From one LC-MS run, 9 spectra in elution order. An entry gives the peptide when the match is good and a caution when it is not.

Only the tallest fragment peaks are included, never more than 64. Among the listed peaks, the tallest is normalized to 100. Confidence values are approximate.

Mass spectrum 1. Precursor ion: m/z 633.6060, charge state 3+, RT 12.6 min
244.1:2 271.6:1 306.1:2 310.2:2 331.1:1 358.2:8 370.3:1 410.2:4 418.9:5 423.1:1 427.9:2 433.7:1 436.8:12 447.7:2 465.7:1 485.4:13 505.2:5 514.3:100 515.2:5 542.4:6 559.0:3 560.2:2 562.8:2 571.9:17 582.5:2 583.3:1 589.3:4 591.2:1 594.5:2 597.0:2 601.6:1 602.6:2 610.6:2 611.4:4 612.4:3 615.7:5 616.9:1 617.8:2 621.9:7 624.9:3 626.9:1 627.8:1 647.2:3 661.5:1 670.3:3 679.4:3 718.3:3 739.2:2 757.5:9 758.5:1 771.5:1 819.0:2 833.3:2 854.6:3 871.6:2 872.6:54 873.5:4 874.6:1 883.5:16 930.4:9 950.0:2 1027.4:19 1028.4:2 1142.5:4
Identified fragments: 358.2 is b1 | 436.8 is b6(2+) | 485.4 is b7(2+) | 514.3 is y9(2+) | 542.4 is b3 | 571.9 is y10(2+) | 611.4 is b4-18 | 647.2 is y5 | 679.4 is y12(2+) | 718.3 is y6 | 757.5 is b5 | 758.5 is b5 iso1 | 819.0 is b13(2+) | 833.3 is y7 | 854.6 is b6-18 | 872.6 is b6 | 873.5 is b6 iso1 | 883.5 is b14(2+) | 930.4 is y8 | 1027.4 is y9 | 1028.4 is y9 iso1 | 1142.5 is y10
Likeliest peptide: [TMT6plex]-QPSSQDPPDASHC[Carbamidomethyl]ED (high)

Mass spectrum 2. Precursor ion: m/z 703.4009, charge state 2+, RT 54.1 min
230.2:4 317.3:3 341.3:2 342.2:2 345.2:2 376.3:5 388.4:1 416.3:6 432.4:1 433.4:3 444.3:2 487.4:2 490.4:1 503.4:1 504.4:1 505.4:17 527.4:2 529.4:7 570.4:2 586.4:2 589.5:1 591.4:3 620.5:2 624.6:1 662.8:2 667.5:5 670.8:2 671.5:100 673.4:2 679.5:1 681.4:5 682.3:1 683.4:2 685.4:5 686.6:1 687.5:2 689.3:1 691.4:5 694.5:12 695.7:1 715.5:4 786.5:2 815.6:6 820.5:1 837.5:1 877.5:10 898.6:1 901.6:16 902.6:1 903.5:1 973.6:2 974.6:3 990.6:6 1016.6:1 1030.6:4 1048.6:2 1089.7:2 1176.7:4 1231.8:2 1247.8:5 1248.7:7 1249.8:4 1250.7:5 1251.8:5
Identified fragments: 317.3 is b1 | 376.3 is y1 | 416.3 is b2 | 505.4 is y2 | 529.4 is b3 | 586.4 is b4 | 620.5 is y3 | 691.4 is y4 | 694.5 is parent-18(2+) | 715.5 is b5 | 786.5 is b6 | 877.5 is y6 | 901.6 is b7 | 902.6 is b7 iso1 | 990.6 is y7 | 1030.6 is b8 | 1089.7 is y8
Likeliest peptide: [TMT6plex]-SVLGEADQ[Deamidated]K[TMT6plex] (high)

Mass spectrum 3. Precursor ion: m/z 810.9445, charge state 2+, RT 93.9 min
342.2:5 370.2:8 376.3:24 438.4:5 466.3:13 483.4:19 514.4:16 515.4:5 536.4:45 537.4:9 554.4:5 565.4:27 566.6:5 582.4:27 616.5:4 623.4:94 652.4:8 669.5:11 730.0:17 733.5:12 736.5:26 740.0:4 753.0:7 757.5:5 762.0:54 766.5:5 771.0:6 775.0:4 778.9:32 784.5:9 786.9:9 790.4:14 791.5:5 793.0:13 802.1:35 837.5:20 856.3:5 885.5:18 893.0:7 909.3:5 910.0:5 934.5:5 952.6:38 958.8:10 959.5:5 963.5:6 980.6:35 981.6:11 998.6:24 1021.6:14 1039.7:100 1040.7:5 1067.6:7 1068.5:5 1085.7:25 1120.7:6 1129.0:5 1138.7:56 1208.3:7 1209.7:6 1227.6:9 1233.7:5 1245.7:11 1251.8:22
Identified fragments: 342.2 is a4 | 370.2 is b4 | 376.3 is y1 | 466.3 is b5-17 | 483.4 is b5 | 536.4 is y2 | 537.4 is y2 iso1 | 554.4 is a6 | 565.4 is b6-17 | 566.6 is b6-17 iso1 | 582.4 is b6 | 623.4 is y3 | 652.4 is b7-17 | 669.5 is b7 | 736.5 is y4 | 740.0 is y11(2+) | 766.5 is b8-18 | 784.5 is b8 | 802.1 is parent-18(2+) | 837.5 is y5 | 885.5 is b9 | 934.5 is y6-18 | 952.6 is y6 | 980.6 is b10-18 | 998.6 is b10 | 1021.6 is y7-18 | 1039.7 is y7 | 1040.7 is y7 iso1 | 1067.6 is b11-18 | 1085.7 is b11 | 1120.7 is y8-18 | 1138.7 is y8 | 1227.6 is b12-18 | 1233.7 is y9-18 | 1245.7 is b12 | 1251.8 is y9
Likeliest peptide: AANILVSDTLSC[Carbamidomethyl]K[TMT6plex] (high)

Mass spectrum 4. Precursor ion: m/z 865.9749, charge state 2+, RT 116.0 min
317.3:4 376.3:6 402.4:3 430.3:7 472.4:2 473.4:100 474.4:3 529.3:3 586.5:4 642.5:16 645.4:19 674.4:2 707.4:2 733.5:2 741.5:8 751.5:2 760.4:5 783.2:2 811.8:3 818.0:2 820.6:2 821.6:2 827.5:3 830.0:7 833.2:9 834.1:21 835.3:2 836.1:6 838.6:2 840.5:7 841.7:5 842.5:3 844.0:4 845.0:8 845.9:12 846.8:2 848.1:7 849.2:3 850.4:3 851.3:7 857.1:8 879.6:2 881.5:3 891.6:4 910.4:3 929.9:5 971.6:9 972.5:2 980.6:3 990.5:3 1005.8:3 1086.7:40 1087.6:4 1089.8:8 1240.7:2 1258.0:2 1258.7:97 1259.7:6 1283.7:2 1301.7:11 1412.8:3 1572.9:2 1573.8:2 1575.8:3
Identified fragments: 317.3 is b1 | 376.3 is y1 | 402.4 is a2 | 430.3 is b2 | 473.4 is y2 | 474.4 is y2 iso1 | 642.5 is b4 | 645.4 is y4 | 741.5 is b5 | 760.4 is y5 | 840.5 is b6 | 841.7 is b6 iso1 | 857.1 is parent-18(2+) | 891.6 is y6 | 971.6 is b7 | 990.5 is y7 | 1086.7 is b8 | 1087.6 is b8 iso1 | 1089.8 is y8 | 1240.7 is b10-18 | 1258.7 is b10 | 1259.7 is b10 iso1 | 1283.7 is y10-18 | 1301.7 is y10
Likeliest peptide: [TMT6plex]-SLPDVVMN[Deamidated]GDPK[TMT6plex] (high)

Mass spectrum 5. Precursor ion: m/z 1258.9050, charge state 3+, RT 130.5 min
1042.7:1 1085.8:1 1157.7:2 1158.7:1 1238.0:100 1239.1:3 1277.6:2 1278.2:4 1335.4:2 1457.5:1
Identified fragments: none made
Likeliest peptide: unassigned

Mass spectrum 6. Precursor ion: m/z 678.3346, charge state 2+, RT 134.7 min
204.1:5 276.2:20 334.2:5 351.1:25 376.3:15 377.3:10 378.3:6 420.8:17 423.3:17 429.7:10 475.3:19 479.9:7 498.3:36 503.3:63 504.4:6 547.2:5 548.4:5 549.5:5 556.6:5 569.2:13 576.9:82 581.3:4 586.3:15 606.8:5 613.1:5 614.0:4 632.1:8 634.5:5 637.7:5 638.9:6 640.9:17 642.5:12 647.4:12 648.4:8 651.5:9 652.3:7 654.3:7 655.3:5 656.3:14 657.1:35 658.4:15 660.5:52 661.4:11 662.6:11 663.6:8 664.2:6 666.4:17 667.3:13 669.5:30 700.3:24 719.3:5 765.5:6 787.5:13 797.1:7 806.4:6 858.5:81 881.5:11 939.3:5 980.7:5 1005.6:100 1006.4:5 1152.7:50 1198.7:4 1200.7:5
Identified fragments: 204.1 is y2 | 334.2 is y3-17 | 351.1 is y3 | 475.3 is b2 | 498.3 is y4 | 569.2 is y5 | 656.3 is y6 | 669.5 is parent-18(2+) | 700.3 is b4 | 787.5 is b5 | 858.5 is b6 | 881.5 is y8 | 1005.6 is b7 | 1152.7 is b8
Likeliest peptide: [TMT6plex]-MNPQSAFFQG (high)

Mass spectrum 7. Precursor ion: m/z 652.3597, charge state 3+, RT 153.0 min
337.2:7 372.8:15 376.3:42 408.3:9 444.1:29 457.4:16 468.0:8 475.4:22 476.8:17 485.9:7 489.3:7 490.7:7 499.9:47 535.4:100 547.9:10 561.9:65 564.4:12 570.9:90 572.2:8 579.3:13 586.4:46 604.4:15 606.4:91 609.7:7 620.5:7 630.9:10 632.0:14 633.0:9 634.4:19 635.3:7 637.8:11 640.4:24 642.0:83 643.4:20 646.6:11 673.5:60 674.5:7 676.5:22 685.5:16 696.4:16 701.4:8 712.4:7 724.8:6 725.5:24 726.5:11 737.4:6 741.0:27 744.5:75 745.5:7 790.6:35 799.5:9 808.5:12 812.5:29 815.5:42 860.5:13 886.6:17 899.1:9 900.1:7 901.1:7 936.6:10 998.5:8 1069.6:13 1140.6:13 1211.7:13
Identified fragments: 337.2 is y4(2+) | 372.8 is y5(2+) | 376.3 is y1 | 408.3 is y6(2+) | 444.1 is y7(2+) | 457.4 is b2 | 475.4 is y2 | 499.9 is b6(2+) | 535.4 is b7(2+) | 561.9 is b8-18(2+) | 570.9 is b8(2+) | 586.4 is b3 | 604.4 is y3 | 606.4 is b9(2+) | 642.0 is b10(2+) | 646.6 is parent-18(3+) | 673.5 is y4 | 674.5 is y4 iso1 | 676.5 is b11(2+) or y11-18(2+) | 685.5 is y11(2+) | 741.0 is b12(2+) or y12-18(2+) | 744.5 is y5 | 745.5 is y5 iso1 | 790.6 is b13(2+) | 812.5 is b5 | 815.5 is y6 | 886.6 is y7 | 998.5 is b6 | 1069.6 is b7 | 1140.6 is b8 | 1211.7 is b9
Likeliest peptide: [TMT6plex]-NLEPEWAAAAS[Dehydrated]EVK[TMT6plex] (fairly high)

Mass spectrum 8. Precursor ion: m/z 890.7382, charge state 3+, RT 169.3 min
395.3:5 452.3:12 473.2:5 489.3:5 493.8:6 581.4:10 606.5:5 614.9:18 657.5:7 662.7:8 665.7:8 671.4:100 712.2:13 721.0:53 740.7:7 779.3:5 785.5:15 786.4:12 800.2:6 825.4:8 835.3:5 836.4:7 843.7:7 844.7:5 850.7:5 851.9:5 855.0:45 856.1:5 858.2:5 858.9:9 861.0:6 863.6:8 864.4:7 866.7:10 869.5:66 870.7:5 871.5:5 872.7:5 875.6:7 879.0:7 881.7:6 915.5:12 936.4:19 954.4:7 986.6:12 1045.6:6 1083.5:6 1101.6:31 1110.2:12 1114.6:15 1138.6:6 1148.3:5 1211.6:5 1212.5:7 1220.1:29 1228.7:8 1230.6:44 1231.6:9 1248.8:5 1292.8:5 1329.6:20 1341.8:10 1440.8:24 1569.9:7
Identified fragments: 395.3 is y3 | 452.3 is y4 | 473.2 is b2 | 581.4 is y5 | 614.9 is b9(2+) | 657.5 is b4 | 671.4 is b10(2+) | 721.0 is b11(2+) | 785.5 is b12(2+) | 825.4 is y7 | 858.9 is b13(2+) | 869.5 is y15-18(2+) | 915.5 is b6 | 936.4 is y8-18 | 954.4 is y8 | 986.6 is b7 | 1045.6 is b16(2+) | 1083.5 is y9-18 | 1101.6 is y9 | 1110.2 is b17(2+) | 1114.6 is b8 | 1138.6 is b18(2+) | 1212.5 is y10-18 | 1220.1 is b19(2+) | 1228.7 is b9 | 1230.6 is y10 | 1231.6 is y10 iso1 | 1248.8 is b20(2+) | 1329.6 is y11 | 1341.8 is b10 | 1440.8 is b11 | 1569.9 is b12
Likeliest peptide: [TMT6plex]-ENPSEEAQNLVEFT[Formyl]DEEGYGR (fairly high)

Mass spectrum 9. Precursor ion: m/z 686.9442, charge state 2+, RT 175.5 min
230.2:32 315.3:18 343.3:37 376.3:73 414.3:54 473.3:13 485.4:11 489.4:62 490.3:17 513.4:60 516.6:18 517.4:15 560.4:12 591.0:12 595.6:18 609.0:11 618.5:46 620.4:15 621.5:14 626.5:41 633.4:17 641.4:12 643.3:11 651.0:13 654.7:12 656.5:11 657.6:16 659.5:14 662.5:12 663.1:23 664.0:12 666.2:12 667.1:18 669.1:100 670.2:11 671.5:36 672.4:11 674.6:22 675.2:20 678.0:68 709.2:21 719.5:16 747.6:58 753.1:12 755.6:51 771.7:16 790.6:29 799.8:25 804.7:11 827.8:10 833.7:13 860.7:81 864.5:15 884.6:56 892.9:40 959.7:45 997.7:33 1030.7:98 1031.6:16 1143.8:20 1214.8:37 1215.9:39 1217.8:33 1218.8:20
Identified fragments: 315.3 is a1 | 343.3 is b1 | 376.3 is y1 | 414.3 is b2 | 485.4 is a3 | 489.4 is y2 | 490.3 is y2 iso1 | 513.4 is b3 | 618.5 is y3 | 626.5 is b4 | 678.0 is parent-18(2+) | 747.6 is y4 | 755.6 is b5 | 860.7 is y5 | 884.6 is b6 | 959.7 is y6 | 997.7 is b7 | 1030.7 is y7 | 1031.6 is y7 iso1
Likeliest peptide: [TMT6plex]-IAVLEELK[TMT6plex] (high)

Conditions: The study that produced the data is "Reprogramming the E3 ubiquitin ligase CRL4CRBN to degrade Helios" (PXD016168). This sample is of Homo sapiens origin. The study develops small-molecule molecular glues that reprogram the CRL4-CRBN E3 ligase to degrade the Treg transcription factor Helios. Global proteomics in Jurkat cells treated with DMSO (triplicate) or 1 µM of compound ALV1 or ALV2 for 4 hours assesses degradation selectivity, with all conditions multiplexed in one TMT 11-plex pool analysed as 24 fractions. Sample details: run type: fraction series; strain: Jurkat; material: cells; health: T-cell acute lymphoblastic leukemia cell line; time: 4 hours; tmt channels: vehicle (DMSO) x3, ALV1 1 µM, ALV2 1 µM; fraction: 21. Protease for the digest: trypsin. Mass spectrometer: Orbitrap Fusion Lumos. Fragmentation method: CID. The fragment scans are low resolution (about ±0.5 m/z).